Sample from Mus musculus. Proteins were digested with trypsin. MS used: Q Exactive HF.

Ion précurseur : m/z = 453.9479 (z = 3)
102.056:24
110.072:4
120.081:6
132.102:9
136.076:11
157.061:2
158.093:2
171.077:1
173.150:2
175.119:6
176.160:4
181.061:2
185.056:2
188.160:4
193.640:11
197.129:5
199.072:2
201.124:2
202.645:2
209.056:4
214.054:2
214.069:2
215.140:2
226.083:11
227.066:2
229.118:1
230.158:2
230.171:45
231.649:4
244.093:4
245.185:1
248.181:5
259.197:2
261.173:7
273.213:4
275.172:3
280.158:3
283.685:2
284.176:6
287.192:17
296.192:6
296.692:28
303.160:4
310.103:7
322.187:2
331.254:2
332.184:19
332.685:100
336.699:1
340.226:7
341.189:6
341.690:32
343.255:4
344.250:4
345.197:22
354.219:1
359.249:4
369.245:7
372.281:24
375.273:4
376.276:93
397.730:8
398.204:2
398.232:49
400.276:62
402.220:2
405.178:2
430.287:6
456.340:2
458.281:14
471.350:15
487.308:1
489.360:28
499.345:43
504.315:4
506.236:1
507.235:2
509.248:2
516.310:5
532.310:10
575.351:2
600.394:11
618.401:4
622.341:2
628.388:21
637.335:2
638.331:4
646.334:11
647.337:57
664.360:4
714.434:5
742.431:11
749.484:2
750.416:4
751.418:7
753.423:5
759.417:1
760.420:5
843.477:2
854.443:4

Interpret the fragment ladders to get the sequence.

The neutral mass calculated from the precursor m/z 453.9479 and charge 3+ is 1358.822 Da.

The y-ion series, read from the C-terminus, with a start of 19.018 (water plus a proton):
y1 376.276: +357.258 = K(+229.16)
y2 489.360: +113.084 = L/I
y3 618.401: +129.041 = E
Between the last y ion and the whole peptide (MH+): 741.43 = an open gap

The b-ion series, read from the N-terminus, with a start of 1.007 (one proton):
b1 287.192: +286.185 = G with the terminal +229.16
b2 400.276: +113.084 = L/I
b3 499.345: +99.069 = V
b4 628.388: +129.043 = E
b5 742.431: +114.043 = N
Remainder from the last b ion to MH+ minus water: 599.39 = an open gap

(tmt)-GLVENELK(tmt) is the matched peptide, and its calculated mass is 1358.818 Da. The steps do not tell L from I, so the letters chosen there are not shown by the ladders.

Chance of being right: 0.99
Fragment ions: 376.276 = y1, 400.276 = b2, 230.171 = tag ion, 499.345 = b3, 489.360 = y2, 372.281 = a2, 102.056 = E immonium, 628.388 = b4, 287.192 = b1, 471.350 = a3, 742.431 = b5, 600.394 = y3-18, 714.434 = y4-18, 854.443 = b6-17, 359.249 = y1-17, 618.401 = y3, 843.477 = y5-18, 259.197 = a1, 245.185 = y2^2+